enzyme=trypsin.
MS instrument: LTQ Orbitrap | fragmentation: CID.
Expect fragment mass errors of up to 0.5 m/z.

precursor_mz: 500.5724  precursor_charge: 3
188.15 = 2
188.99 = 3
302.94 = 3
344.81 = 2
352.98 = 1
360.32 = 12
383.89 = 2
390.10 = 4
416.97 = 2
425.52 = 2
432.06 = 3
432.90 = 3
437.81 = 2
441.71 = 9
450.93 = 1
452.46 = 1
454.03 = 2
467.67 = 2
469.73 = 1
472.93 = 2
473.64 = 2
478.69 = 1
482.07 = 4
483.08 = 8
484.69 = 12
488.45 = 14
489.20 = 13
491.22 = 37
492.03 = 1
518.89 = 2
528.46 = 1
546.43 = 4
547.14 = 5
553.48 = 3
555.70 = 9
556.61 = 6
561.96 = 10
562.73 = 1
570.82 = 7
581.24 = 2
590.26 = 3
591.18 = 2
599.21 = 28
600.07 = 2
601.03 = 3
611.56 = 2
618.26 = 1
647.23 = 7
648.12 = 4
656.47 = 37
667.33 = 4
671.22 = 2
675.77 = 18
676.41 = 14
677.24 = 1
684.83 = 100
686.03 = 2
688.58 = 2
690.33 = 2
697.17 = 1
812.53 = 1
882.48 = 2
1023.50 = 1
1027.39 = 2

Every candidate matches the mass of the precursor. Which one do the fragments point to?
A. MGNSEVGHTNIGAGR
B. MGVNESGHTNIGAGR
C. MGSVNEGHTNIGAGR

Final answer: A, MGNSEVGHTNIGAGR.

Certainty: 99%
Marked peaks: 188.99 is b2, 344.81 is y7++, 360.32 is y4, 390.10 is b4, 441.71 is y9++, 491.22 is y10++, 555.70 is y11++, 561.96 is b11-H2O++, 570.82 is b11++, 599.21 is b12++ or y12++, 656.47 is y13++, 675.77 is y14-H2O++, 684.83 is y14++, 688.58 is y7